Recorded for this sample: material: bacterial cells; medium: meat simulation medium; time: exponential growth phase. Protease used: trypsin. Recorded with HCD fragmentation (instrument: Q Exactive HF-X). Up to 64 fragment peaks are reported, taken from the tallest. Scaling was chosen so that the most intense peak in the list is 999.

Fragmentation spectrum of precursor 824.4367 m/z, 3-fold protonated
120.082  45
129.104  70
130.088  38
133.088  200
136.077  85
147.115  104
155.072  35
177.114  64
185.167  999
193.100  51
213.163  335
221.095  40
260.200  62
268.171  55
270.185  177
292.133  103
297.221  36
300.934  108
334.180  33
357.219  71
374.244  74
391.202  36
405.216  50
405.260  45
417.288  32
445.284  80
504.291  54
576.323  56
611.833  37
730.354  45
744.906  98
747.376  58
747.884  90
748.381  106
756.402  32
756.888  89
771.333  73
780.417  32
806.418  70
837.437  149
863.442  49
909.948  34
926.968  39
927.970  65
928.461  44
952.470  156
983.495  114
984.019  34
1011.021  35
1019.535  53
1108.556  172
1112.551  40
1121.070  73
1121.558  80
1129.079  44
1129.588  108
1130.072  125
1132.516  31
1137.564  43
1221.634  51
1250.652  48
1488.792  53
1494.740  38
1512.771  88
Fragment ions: no assignments
Best candidate: no reliable match
Observed mass: 2470.288 Da